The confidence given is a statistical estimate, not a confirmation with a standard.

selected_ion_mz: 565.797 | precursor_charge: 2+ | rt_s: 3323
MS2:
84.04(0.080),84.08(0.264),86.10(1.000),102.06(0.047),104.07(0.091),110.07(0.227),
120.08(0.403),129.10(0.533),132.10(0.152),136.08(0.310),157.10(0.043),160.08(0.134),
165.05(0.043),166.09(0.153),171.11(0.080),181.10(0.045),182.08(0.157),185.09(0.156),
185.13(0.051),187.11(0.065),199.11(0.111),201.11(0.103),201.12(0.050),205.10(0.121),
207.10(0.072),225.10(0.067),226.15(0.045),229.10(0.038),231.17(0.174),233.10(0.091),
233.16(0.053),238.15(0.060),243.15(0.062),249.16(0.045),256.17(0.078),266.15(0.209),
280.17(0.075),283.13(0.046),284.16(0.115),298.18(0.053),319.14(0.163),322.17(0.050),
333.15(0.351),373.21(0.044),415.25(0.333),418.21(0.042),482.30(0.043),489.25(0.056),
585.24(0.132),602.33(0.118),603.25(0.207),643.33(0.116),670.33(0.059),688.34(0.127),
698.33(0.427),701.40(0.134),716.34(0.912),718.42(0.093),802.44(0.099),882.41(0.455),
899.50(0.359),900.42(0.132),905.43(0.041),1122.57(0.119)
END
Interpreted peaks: y1 132.10, y2 231.17, y4 415.25, b2 225.10, b6 603.25, b7 716.34, b9 900.42, b6-H2O 585.24, b7-H2O 698.33, b9-H2O 882.41, a7 688.34, int PS-CO 157.10, int PS 185.09, int SV 187.11, int PSV-H2O 266.15, int LPS-H2O 280.17, int PSV 284.16, int LPS 298.18, immonium L/I 86.10, immonium H 110.07, immonium Y 136.08
Candidate: HSYGGTLPSVL - very high, 99%
Molecular formula: C51H79N13O16; Calculated mass: 1129.5768 Da; Matched intensity: 52%; Cleavages seen: 5 of 10; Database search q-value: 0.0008; Protein match: Lymphocyte antigen 75 (LY75, O60449); Order not shown by the fragments: H1-S2, Y3-T6, P8-S9

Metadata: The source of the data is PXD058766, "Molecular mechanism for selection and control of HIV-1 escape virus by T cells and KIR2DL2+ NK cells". The study covers Homo sapiens and Human immunodeficiency virus 1. The sample: strain: CD4.221-C*12:02; material: B lymphoblastoid cells; treatment: HIV-1 NL4-3 PolV472A infection; genotype: virus Pol V472A mutant; time: 3 days post infection; extract: HLA class I peptides (W6/32 immunoprecipitation); fraction: odd fraction pool. Protease digestion: not performed. The peptides were measured on Q Exactive HF.